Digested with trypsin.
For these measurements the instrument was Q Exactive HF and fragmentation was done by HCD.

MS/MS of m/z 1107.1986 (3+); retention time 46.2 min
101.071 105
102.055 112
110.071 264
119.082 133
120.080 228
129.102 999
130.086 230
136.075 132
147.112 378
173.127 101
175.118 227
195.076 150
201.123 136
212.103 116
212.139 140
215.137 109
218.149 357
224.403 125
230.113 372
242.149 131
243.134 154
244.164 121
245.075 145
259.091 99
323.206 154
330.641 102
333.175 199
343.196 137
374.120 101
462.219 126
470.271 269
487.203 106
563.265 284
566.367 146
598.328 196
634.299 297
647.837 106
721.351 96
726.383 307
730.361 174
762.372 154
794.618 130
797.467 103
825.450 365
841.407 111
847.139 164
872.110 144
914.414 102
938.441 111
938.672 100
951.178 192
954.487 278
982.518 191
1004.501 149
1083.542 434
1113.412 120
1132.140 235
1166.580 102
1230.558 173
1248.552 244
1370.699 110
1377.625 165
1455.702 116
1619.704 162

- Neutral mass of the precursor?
  That works out to 3318.574 Da: (m/z − 1.00728) × 3.

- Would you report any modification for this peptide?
  The answer is yes: oxidation on M10.

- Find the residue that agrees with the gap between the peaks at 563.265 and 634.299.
  They sit 71.034 apart, and that matches alanine (A) (residue mass 71.037).

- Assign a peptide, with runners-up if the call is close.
  RALEQQVEEM(ox)KTQLEELEDELQATEDAK
Match probability: 99%

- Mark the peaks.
  m/z 129.102: y1-H2O+
m/z 1083.542: b9+
m/z 147.112: y1+
m/z 230.113: int TQ
m/z 825.450: b7+
m/z 218.149: y2+
m/z 726.383: b6+
m/z 634.299: y6+
m/z 563.265: y5+
m/z 954.487: b8+
m/z 470.271: b4+
m/z 1248.552: y11+
m/z 130.086: y1-NH3+
m/z 333.175: y3+
m/z 598.328: b5+
m/z 730.361: b12++
m/z 1230.558: b10+
m/z 1619.704: y14+
m/z 243.134: int LE
m/z 762.372: y7+
m/z 1004.501: y9+
m/z 245.075: int ED
m/z 343.196: int TQL
m/z 201.123: y2-NH3+
m/z 242.149: int QL
m/z 462.219: y4+
m/z 212.103: int TQ-H2O
m/z 102.055: immonium E
m/z 215.137: int LE-CO
m/z 487.203: int ELED
m/z 101.071: immonium Q
m/z 1166.580: b10-CH4SO+
m/z 374.120: int EDE
m/z 259.091: int EE
m/z 721.351: b12-H2O++

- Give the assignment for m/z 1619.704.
  That's y14+ at m/z 1619.704, in other words the last 14 residues (EELEDELQATEDAK), charge 1+.

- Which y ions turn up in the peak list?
  y1, y2, y3, y4, y5, y6, y7, y9, y11 and y14.

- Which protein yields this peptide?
  Myosin-9 (Myh9, Q8VDD5), residues 1528 to 1555.